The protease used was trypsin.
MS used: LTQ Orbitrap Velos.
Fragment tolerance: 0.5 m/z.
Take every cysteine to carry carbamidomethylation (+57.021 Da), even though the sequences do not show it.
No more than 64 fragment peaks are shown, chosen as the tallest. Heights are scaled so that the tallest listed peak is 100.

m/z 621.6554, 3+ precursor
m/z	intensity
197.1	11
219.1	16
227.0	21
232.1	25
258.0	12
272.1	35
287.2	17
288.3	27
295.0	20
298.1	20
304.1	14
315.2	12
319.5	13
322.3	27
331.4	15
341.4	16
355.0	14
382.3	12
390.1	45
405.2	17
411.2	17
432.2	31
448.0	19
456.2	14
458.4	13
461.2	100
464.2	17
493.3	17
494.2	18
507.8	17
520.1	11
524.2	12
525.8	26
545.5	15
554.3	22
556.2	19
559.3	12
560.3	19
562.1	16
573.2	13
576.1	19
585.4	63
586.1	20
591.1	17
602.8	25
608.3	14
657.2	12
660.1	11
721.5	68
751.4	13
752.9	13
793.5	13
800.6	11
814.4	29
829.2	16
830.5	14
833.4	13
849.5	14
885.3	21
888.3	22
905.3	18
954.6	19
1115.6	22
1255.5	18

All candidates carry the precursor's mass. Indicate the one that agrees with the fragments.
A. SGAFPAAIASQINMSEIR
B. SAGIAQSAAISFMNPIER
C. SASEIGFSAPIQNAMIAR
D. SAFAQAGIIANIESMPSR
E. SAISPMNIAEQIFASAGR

Answer: E
Series b and y, matched ions: 4 for A, 4 for B, 5 for C, 3 for D and 13 for E.

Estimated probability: 99%
Identified fragments: y5 (461.2), y7 (721.5), y4 (390.1), b3 (272.1), b8 (814.4), y2 (232.1), b9 (885.3), b10^2 (507.8), y8 (849.5), b5 (456.2), y6 (608.3), y14^2 (752.9), a6 (559.3)